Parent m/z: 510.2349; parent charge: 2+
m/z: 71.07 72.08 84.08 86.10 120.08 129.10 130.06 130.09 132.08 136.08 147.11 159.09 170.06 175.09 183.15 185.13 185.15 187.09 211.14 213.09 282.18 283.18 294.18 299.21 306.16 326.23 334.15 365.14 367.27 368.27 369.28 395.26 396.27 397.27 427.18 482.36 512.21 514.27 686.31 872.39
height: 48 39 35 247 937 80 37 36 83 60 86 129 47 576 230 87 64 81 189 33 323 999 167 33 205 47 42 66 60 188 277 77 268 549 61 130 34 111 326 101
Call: FWGDGYFK, confident
Elemental formula: C52H62N10O12
Calculated mass: 1018.4549 Da
Precursor error: +0.4 ppm
Share of listed intensity explained: 32%
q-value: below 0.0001
Species: Nitrososphaera viennensis
Residues whose order the peaks leave open: G3-D4, G5-Y6
Matched peaks:
84.08	K-NH3 immonium
120.08	F immonium
129.10	y1-H2O
130.09	y1-NH3
136.08	Y immonium
147.11	y1
159.09	W immonium
294.18	y2
306.16	a2
334.15	b2
514.27	y4
686.31	y6
872.39	y7

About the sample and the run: Species: Nitrososphaera viennensis EN76. The study examines how the soil ammonia-oxidizing archaeon Nitrososphaera viennensis responds to copper limitation induced by the chelator TETA. Transcriptomics compared copper-limited and copper-replete cultures. Proteomics covered only two copper-limited cultures harvested on day 13, with no control proteomes. Sample details: strain: EN76; material: cells; treatment: copper limitation (TETA chelator); time: 13 days; extract: TRIzol protein extract. Proteolytic enzyme: trypsin. MS instrument: Q Exactive Plus. Fragment m/z values are singly charged equivalents where a charge could be assigned, and as recorded otherwise.